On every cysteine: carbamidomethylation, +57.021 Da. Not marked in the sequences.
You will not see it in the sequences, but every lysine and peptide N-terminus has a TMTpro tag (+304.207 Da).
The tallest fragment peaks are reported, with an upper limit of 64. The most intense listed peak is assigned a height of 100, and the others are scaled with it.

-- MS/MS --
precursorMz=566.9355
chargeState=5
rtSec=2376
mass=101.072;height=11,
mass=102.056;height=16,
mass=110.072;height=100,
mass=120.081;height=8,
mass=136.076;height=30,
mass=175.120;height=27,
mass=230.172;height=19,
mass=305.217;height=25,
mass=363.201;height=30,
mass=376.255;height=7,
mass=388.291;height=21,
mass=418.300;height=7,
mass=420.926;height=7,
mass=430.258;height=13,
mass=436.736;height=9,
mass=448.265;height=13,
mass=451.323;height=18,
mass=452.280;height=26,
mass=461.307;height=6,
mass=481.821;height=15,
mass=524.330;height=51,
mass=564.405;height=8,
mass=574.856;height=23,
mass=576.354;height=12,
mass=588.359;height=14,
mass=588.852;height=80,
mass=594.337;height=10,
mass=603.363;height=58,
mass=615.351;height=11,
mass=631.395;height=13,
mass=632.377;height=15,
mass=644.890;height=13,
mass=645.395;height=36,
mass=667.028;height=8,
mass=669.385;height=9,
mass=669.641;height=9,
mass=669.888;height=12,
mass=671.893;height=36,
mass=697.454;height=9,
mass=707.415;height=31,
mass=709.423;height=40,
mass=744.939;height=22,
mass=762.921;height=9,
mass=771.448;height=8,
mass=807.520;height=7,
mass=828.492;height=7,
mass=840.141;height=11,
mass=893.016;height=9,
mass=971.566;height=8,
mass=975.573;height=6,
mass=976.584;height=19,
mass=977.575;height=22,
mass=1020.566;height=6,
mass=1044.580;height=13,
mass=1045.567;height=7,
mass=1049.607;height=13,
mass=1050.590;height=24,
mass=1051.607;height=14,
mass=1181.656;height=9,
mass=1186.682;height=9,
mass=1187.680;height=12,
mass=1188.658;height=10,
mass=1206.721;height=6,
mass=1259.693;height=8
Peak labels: y1 +R (175.120) | y5^2 (481.821) | y7^2 +AD (574.856) | y8^2 +G (603.363) | y9^2 +H (671.893) | y9^3 (448.265) | y10^2 +A (707.415) | y11^2 +Q (771.448) | b1 +F (452.280) | b2 +Y (615.351) | b3^2 +K (524.330) | b4^2 +E (588.852) | b5^2 +L (645.395) | b6^2 +Q (709.423) | b7^2 +A (744.939) | y11-NH3^2 (762.921) | immonium Q (101.072) | immonium E (102.056) | immonium H (110.072) | immonium F (120.081) | immonium Y (136.076) | intact tag (305.217)
Putative IDs:
  FYKELQAHGADELLKR, probability 99%
Monoisotopic mass: 2829.6323 Da; Share of listed intensity explained: 58%; Cleavages seen: 11 of 15; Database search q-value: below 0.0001; Taxon: Mus musculus

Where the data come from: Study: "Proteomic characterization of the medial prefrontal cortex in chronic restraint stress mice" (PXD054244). Taxonomy: Mus musculus. Experimental condition: material: medial prefrontal cortex. Proteins were subjected to digestion with trypsin. Mass spectrometer used: Orbitrap Fusion Lumos.